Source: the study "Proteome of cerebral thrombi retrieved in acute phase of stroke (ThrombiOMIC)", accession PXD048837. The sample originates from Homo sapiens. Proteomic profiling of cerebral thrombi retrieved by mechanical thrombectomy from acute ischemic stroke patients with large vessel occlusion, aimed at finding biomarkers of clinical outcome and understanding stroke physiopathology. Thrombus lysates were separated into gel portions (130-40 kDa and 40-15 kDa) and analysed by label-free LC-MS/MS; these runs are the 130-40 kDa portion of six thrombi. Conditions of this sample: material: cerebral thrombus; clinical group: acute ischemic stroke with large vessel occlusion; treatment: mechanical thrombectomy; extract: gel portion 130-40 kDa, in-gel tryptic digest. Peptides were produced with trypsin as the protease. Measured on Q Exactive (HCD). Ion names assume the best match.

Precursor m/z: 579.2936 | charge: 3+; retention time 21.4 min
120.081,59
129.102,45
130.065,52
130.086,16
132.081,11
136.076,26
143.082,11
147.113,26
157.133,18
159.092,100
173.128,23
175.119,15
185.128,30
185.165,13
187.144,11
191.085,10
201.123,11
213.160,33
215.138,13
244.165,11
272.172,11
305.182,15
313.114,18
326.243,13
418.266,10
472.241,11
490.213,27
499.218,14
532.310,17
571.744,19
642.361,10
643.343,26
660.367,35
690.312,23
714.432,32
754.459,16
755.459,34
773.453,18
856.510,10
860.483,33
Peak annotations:
y1 +K: 147.113
y3 +GT: 305.182
y4 +L: 418.266
y5 +N: 532.310
y6 +Q: 660.367
y7 +I: 773.453
y8 +S: 860.483
b6: 690.312
y1-H2O: 129.102
y1-NH3: 130.086
y4-NH3^2: 201.123
y6-H2O: 642.361
y6-NH3: 643.343
a2: 191.085
int KDDL: 472.241
Imm-W: 159.092
Interpretation: SMKDDLWSIQNLGTK [0.99]
Mods: none | Molecular formula: C75H122N20O25S | Calculated monoisotopic mass: 1734.8611 Da | Error: -1.2 ppm | Share of listed intensity explained: 44% | Bonds covered: 8 of 14 | Protein's organism: Homo sapiens | Cleavage: one end was not made by the enzyme | Residues whose order the peaks leave open: S1-L6, G13-T14